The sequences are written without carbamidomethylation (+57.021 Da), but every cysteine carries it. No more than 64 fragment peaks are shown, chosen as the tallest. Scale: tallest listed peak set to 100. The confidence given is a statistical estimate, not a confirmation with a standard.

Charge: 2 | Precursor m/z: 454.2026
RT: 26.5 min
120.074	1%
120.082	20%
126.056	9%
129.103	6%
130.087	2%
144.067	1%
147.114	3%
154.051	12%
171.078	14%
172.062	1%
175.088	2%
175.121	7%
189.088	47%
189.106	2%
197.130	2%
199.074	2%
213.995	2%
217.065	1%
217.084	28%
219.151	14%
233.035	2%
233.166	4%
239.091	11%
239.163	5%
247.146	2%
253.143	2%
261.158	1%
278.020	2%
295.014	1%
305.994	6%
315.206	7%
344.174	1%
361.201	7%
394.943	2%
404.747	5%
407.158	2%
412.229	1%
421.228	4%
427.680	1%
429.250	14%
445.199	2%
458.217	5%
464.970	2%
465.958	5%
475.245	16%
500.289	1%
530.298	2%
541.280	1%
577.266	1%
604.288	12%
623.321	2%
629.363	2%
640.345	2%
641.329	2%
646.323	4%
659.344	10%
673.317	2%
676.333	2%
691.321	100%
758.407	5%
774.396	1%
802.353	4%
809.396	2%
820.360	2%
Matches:
- SESENWR, 99%
Modifications: none
Theoretical neutral mass: 906.3832 Da
Share of listed intensity explained: 53%
Bonds covered: 6 of 6
Source protein: GRB10-interacting GYF protein 2 (GIGYF2, Q6Y7W6)
Position in protein: 199-205
Taxon: Homo sapiens
Neutral mass: 906.391 Da
Residues whose order the peaks leave open: none
Annotated peaks: y1 = 175.121, a2 = 189.088, b2-18 = 199.074, b2 = 217.084, y2-17 = 344.174, y2 = 361.201, precursor-18^2 = 445.199, y3-17 = 458.217, y3 = 475.245, y4 = 604.288, y5-18 = 673.317, y5 = 691.321, y6-18 = 802.353, y6 = 820.360

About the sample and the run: Material from Homo sapiens was analysed. The peptides result from digestion with trypsin. MS2 fragmentation method: HCD.